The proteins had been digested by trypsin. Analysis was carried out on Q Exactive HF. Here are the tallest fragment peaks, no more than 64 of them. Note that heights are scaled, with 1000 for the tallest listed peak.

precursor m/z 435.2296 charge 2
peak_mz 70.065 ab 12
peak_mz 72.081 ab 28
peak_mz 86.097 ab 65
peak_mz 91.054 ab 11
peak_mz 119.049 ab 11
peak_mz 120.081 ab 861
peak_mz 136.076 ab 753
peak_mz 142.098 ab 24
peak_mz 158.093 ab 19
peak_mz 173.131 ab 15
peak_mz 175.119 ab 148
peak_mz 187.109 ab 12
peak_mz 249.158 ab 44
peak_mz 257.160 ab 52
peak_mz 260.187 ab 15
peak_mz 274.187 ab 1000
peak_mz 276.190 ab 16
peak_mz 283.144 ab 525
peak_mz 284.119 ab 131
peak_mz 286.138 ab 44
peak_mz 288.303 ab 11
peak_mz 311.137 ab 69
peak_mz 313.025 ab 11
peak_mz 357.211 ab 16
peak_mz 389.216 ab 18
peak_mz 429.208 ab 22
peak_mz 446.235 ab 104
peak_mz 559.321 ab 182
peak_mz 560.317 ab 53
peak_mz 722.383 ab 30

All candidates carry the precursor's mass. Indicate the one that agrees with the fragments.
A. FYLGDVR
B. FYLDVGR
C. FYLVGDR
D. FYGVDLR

FYLGDVR, candidate A. Matched b and y ions per candidate: 7 for A, 5 for B, 5 for C and 4 for D.

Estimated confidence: 99%
Identified fragments: y1+ at 175.119; y2+ at 274.187; y3+ at 389.216; y4+ at 446.235; y5+ at 559.321; y6+ at 722.383; b2+ at 311.137; y1-NH3+ at 158.093; y2-NH3+ at 257.160; y4-NH3+ at 429.208; a2+ at 283.144; int LGD at 286.138; imm(V) at 72.081; imm(L/I) at 86.097; imm(F) at 120.081; imm(Y) at 136.076